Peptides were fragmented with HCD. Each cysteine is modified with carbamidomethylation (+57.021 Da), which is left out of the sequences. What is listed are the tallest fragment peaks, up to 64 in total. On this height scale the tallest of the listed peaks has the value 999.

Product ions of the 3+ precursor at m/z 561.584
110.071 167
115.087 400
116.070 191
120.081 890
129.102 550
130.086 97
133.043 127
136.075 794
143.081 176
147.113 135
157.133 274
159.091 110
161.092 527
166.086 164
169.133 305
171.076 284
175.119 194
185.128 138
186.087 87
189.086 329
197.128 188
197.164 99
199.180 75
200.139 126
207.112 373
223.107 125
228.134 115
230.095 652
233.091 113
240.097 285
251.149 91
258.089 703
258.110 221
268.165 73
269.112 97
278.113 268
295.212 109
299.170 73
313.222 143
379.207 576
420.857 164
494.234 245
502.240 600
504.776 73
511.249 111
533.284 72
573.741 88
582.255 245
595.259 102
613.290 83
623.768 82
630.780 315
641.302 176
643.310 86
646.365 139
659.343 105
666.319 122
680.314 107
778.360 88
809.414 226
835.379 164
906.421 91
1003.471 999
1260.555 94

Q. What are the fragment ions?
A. y1 +R 175.119 | y3 +GF 379.207 | y4 +N(deam) 494.234 | y5 +F 641.302 | y6 +H 778.360 | y7 +G 835.379 | y8 +A 906.421 | y9 +P 1003.471 | y9²⁺ 502.240 | y10²⁺ +C 582.255 | y11 +P 1260.555 | y11²⁺ 630.780 | b2 +TS 189.086 | b11²⁺ 595.259 | y10-NH3²⁺ 573.741 | b2-H2O 171.076 | b3-H2O 258.110 | a2 161.092 | internal PC-CO 230.095 | internal PC 258.089 | H immonium 110.071 | F immonium 120.081 | C(cam) immonium 133.043

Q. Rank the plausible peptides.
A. TSSFPCPAGHFN(deam)GFR
Confidence: very high, 99%

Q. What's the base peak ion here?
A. m/z 1003.471: y9, the last 9 residues (PAGHFNGFR), charge 1+.

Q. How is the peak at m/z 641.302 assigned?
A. The peak at m/z 641.302 is assigned to y5, which represents the last 5 residues (FNGFR), charge 1+.